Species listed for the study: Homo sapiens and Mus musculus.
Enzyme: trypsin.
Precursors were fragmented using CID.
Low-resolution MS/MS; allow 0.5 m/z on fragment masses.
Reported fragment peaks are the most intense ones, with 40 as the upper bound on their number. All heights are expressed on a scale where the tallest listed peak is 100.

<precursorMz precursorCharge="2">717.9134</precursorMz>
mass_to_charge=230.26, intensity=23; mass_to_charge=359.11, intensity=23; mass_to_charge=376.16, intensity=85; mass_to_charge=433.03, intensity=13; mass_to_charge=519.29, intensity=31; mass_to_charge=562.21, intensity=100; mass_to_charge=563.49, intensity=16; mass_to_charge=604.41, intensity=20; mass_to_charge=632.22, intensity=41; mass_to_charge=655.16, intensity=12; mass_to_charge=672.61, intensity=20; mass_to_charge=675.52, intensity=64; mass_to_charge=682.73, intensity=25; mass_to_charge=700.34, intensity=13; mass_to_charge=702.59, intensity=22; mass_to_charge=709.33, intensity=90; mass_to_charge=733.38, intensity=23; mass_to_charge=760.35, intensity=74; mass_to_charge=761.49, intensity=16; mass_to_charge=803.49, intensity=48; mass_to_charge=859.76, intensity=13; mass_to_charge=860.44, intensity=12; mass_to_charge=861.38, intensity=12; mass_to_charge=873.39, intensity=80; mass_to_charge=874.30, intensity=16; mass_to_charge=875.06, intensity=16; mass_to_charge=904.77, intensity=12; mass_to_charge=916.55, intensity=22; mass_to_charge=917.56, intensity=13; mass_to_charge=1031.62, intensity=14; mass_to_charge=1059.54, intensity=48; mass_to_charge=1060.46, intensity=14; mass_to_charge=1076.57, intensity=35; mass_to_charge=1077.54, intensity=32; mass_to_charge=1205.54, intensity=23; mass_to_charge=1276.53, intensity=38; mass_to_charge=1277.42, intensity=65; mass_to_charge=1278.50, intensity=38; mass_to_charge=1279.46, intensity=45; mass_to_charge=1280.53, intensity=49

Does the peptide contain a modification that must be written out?
Yes, namely a TMT 6/10/11-plex tag on the N-terminus, carbamidomethylation on C2 and a TMT 6/10/11-plex tag on K7.

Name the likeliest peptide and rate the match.
[TMT6plex]-EC[Carbamidomethyl]LQLWK[TMT6plex]
Certainty: 99%

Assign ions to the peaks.
y1 +K[TMT6plex] = 376.16, y2 +W = 562.21, y3 +L = 675.52, y4 +Q = 803.49, y5 +L = 916.55, y6 +C[Carbamidomethyl] = 1076.57, b1 +[TMT6plex]-E = 359.11, b2 +C[Carbamidomethyl] = 519.29, b3 +L = 632.22, b4 +Q = 760.35, b5 +L = 873.39, b6 +W = 1059.54, a3 = 604.41, parent-H2O 2+ = 709.33, b4 isotope = 761.49, b5 isotope = 874.30, y5 isotope = 917.56, b6 isotope = 1060.46

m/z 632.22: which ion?
m/z 632.22 is due to b3, that is, the first 3 residues (ECL), charge 1+.

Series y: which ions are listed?
y1, y2, y3, y4, y5 and y6.

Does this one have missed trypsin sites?
Count: 0.

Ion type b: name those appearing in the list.
b1, b2, b3, b4, b5 and b6.